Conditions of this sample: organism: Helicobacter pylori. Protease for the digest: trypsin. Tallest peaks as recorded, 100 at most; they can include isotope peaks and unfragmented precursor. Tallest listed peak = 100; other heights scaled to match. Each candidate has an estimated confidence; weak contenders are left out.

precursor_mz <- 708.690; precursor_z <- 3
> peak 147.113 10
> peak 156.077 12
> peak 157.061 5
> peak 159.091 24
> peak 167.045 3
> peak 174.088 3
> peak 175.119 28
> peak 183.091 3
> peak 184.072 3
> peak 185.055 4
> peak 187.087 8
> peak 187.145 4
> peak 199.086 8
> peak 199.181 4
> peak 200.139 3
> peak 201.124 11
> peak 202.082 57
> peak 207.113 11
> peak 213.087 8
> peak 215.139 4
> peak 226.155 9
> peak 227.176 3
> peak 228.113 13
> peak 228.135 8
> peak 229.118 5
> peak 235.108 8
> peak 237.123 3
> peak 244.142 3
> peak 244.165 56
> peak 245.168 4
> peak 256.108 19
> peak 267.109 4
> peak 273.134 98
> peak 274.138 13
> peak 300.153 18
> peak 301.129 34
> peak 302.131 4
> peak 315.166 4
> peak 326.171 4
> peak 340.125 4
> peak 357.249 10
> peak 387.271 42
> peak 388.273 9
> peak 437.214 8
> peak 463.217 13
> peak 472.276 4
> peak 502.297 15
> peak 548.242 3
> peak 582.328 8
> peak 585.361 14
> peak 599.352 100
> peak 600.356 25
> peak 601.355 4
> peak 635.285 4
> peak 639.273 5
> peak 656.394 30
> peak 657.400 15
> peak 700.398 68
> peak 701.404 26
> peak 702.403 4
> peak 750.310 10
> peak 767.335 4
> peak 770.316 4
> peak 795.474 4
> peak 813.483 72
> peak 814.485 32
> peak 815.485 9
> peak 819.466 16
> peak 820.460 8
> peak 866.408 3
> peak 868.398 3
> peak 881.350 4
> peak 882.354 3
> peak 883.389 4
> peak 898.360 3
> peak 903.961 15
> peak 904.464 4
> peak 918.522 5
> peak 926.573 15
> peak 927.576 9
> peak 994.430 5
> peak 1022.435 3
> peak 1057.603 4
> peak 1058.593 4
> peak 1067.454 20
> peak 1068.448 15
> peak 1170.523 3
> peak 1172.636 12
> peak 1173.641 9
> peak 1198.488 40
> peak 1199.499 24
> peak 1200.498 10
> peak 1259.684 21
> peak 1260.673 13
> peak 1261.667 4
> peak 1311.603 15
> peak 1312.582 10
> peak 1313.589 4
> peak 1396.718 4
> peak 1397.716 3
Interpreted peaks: 175.119 = y1 +R, 387.271 = y3 +LV, 502.297 = y4 +D, 599.352 = y5 +P, 700.398 = y6 +T, 813.483 = y7 +L, 926.573 = y8 +I, 1057.603 = y9 +M, 1172.636 = y10 +D, 1396.718 = y12 +HS, 301.129 = b2 +[+57.0215]-GW, 1067.454 = b9, 1198.488 = b10 +M, 582.328 = y5-NH3, 795.474 = y7-H2O, 903.961 = y16-NH3²⁺, 273.134 = a2, 187.145 = internal LT-CO, 199.181 = internal IL-CO, 201.124 = internal DL-CO, 213.087 = internal PD, 215.139 = internal LT, 227.176 = internal IL, 229.118 = internal DL, 267.109 = internal EH, 300.153 = internal GIE, 326.171 = internal PDL, 340.125 = internal HSD, 437.214 = internal GIEH, 159.091 = imm(W), 274.138 = a2 iso1, 302.131 = b2 iso1, 388.273 = y3 iso1, 600.356 = y5 iso1, 601.355 = y5 iso2, 701.404 = y6 iso1, 702.403 = y6 iso2, 814.485 = y7 iso1, 815.485 = y7 iso2, 904.464 = y16-NH3²⁺ iso1, 927.576 = y8 iso1, 1058.593 = y9 iso1, 1068.448 = b9 iso1, 1173.641 = y10 iso1, 1199.499 = b10 iso1, 1200.498 = b10 iso2, 1397.716 = y12 iso1
Candidate peptides: {"[+57.0215]-GWQGIEHSDMILTPDLVR": "likely"}
Observed mass: 2123.048 Da